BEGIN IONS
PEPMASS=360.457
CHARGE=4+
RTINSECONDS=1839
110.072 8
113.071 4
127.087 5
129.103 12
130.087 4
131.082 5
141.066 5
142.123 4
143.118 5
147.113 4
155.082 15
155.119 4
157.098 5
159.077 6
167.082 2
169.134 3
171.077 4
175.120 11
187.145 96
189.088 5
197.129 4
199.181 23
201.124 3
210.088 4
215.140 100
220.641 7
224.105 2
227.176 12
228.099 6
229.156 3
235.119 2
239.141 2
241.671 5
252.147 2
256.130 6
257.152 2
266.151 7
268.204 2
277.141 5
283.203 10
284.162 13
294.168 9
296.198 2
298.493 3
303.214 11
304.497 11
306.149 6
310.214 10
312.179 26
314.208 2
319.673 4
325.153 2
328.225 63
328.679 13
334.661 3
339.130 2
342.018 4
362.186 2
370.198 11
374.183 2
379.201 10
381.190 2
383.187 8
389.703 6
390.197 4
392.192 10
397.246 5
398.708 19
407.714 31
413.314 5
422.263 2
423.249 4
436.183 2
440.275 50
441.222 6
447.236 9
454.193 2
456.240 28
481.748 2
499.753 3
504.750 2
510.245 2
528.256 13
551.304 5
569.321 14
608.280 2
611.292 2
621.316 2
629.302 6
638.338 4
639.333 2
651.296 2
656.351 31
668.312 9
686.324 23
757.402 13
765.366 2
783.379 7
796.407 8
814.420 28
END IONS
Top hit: TLLLSPGTSEHRK
P(correct): 0.99
Other possibilities: none
Share of listed intensity explained: 73% | Bond coverage: 11 of 12 | Protein match: Leucine-rich repeat-containing protein 36 (LRRC36, Q1X8D7) | Observed mass: 1437.799 Da | Order not fixed by the main ion series: T1-L2
Explained peaks: y1+ 147.113; y2+ 303.214; y3+ 440.275; y3++ 220.641; y4+ 569.321; y5+ 656.351; y5++ 328.679; y6+ 757.402; y6++ 379.201; y7+ 814.420; y7++ 407.714; y8++ 456.240; y8+++ 304.497; y9++ 499.753; b2+ 215.140; b3+ 328.225; y1-H2O+ 129.103; y1-NH3+ 130.087; y3-H2O+ 422.263; y3-NH3+ 423.249; y4-H2O+ 551.304; y5-H2O+ 638.338; y5-H2O++ 319.673; y6-H2O++ 370.198; y7-H2O+ 796.407; y7-H2O++ 398.708; y8-H2O++ 447.236; b2-H2O+ 197.129; b3-H2O+ 310.214; a2+ 187.145; int(PG-CO) 127.087; int(GT-CO) 131.082; int(GT-H2O) 141.066; int(PG) 155.082; int(GT) 159.077; int(TS-H2O) 171.077; int(TS) 189.088; int(LL-CO) 199.181; int(LS) 201.124; int(LL) 227.176; int(PGT) 256.130; int(HR) 294.168; int(LLS-H2O) 296.198; int(LLS) 314.208; int(SEHR) 510.245; H immonium 110.072

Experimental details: The sample comes from Homo sapiens. The sample was digested using trypsin. Tandem mass spectra were obtained by HCD.